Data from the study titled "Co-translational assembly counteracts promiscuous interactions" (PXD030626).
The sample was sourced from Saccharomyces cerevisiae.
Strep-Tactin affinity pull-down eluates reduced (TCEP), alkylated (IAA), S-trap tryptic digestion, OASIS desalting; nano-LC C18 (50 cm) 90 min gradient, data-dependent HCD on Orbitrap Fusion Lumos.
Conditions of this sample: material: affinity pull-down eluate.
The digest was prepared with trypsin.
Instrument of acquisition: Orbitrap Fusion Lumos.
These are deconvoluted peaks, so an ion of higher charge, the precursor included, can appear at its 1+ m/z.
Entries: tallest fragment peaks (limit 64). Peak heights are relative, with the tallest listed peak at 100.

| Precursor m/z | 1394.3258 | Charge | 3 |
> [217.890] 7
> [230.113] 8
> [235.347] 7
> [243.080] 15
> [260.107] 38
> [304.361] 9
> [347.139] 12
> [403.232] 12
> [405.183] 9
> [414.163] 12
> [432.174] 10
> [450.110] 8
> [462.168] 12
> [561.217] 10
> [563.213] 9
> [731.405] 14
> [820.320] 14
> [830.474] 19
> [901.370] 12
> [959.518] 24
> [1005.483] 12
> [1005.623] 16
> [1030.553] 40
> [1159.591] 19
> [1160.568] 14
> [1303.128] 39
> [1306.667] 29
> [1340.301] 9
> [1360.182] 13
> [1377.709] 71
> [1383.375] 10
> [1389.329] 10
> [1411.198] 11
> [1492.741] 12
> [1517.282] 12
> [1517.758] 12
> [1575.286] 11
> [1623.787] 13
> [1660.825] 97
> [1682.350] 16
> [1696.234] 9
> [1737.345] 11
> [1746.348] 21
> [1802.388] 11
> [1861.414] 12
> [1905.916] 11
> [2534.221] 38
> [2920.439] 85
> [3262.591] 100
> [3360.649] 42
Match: MQSDTQEVNDITTLATLHYNGSTPADAFEAEVTNILDR
Estimated confidence: 0.99
Modified residues: none
Error: +0.3 ppm
Explained intensity: 71%
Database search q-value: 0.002
Measured neutral mass: 4179.956 Da
Residues the ladder does not order: M1-Q2, Q6-E7, N9-D10, T12-L14, T16-N20, G21-T23, P24-A25, T33-I35, L36-R38
Peak assignments: 230.113 -> internal TQ, 243.080 -> b2-NH3, 260.107 -> b2, 347.139 -> b3, 403.232 -> y3, 432.174 -> internal QSDT, 462.168 -> b4, 563.213 -> b5, 731.405 -> y6, 820.320 -> b7, 830.474 -> y7, 901.370 -> b8-H2O, 959.518 -> y8, 1030.553 -> y9, 1159.591 -> y10, 1303.128 -> y24^2, 1306.667 -> y11, 1377.709 -> y12, 1492.741 -> y13, 1517.282 -> y28^2, 1660.825 -> y15, 1737.345 -> y32-NH3^2, 1905.916 -> y18, 2534.221 -> y23, 2920.439 -> y27, 3262.591 -> y30